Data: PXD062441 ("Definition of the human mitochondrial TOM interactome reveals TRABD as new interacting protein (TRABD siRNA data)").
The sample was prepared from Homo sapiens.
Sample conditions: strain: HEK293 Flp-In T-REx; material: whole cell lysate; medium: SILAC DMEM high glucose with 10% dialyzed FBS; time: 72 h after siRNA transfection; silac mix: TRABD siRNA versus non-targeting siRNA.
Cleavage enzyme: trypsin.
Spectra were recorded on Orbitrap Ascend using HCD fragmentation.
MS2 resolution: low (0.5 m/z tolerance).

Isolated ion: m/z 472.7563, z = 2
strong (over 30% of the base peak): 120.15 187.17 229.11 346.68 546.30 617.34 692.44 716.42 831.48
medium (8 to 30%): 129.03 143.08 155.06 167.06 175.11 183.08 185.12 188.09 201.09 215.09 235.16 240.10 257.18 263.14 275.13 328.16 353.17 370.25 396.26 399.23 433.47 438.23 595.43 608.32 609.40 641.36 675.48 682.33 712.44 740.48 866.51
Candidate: IDVAFVDR[Label:13C(6)15N(4)] (very strong, 99%)
PTMs: a heavy SILAC label on R8 | Elemental formula: C36[13C]6H67N7[15N]4O13 | Theoretical neutral mass: 943.5003 Da | Precursor mass error: -2.3 ppm | Matched intensity: 44% | Bond coverage: 5 of 7 | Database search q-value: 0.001 | Protein match: Pachytene checkpoint protein 2 homolog (TRIP13, Q15645) | Residues: 305-312 | Organism: Homo sapiens | Neutral mass: 943.498 Da | Order taken from the database: F5-D7
Peaks accounted for: 617.34 y5, 716.42 y6, 120.15 immonium F, 831.48 y7, 546.30 y4, 229.11 b2, 185.12 y1, 399.23 y3 or b4, 201.09 a2, 328.16 b3, 167.06 y1-18